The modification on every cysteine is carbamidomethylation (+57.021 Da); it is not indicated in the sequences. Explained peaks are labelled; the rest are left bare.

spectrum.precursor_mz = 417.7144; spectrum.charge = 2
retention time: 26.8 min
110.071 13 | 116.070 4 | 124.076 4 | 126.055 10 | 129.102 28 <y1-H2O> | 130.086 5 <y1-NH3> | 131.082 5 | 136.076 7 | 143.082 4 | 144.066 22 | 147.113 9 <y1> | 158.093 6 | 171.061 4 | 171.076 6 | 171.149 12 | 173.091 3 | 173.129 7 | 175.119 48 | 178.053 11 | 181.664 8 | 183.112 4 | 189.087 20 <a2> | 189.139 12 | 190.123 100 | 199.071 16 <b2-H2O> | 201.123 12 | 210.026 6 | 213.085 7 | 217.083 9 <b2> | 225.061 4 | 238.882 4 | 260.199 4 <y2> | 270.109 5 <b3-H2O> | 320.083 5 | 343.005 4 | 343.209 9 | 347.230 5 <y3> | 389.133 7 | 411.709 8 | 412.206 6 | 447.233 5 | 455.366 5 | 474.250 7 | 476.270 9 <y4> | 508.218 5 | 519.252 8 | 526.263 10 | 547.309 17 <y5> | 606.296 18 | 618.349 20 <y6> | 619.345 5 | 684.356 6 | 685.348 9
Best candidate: DTAAESLK, 99%
Modifications: none | Theoretical neutral mass: 833.4131 Da | Precursor error: +1.4 ppm | Cleavages seen: 6 of 7 | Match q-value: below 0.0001 | Observed mass: 833.414 Da

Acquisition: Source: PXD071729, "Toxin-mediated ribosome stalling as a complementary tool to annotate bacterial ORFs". Sample: Mycobacterium tuberculosis H37Rv. The study uses induction of the ribosome-stalling toxin VapC4 in Mycobacterium tuberculosis to find newly synthesized proteins and help annotate open reading frames. A vapC4 expression plasmid was induced (or not) with anhydrotetracycline in a parental strain and a vapBC4 deletion strain, and nascent proteins were labelled and enriched. Cultures induced with anhydrotetracycline 36 h, labelled with azidohomoalanine 12 h; newly synthesized proteins captured on alkyne click-chemistry resin, on-column trypsin digestion; label-free LC-MS/MS on Orbitrap Eclipse. The protein sample was treated with trypsin for digestion. The experiment used Orbitrap Eclipse as its mass spectrometer.